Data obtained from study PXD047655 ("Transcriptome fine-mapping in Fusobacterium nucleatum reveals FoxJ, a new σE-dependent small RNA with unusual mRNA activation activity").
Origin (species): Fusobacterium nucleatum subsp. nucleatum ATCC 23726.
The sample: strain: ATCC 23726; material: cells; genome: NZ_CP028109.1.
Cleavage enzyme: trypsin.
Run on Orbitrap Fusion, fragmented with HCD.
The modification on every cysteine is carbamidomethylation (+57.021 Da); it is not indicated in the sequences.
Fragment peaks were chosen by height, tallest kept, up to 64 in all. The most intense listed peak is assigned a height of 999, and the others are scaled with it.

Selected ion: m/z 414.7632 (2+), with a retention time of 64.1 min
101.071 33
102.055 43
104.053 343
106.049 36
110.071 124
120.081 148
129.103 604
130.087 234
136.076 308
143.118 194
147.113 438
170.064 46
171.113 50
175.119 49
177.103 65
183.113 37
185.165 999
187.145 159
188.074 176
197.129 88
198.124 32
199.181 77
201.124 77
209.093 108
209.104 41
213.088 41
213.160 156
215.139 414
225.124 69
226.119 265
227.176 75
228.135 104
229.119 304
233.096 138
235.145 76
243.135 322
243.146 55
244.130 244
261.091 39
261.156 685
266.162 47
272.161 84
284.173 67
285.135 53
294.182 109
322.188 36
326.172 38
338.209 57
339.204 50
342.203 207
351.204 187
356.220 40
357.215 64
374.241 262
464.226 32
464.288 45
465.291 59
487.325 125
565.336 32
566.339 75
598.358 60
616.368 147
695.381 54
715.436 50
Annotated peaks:
a2	185.165
y2	261.156
y1-H2O	129.103
y1	147.113
y3	374.241
y2-NH3	244.130
y1-NH3	130.087
b3	342.203
b2	213.160
y5	616.368
y4	487.325
y3-NH3	357.215
y5-H2O	598.358
int. ELL-H2O	338.209
y2-H2O	243.146
y6	715.436
E immonium	102.055
int. ELL	356.220
Ranking: {"LVELLNK": "99%"}
Molecular formula: C38H69N9O11
Calculated monoisotopic mass: 827.5117 Da
Mass error: +0.2 ppm
Bond coverage: 6 of 6
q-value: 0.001
Taxon: Fusobacterium nucleatum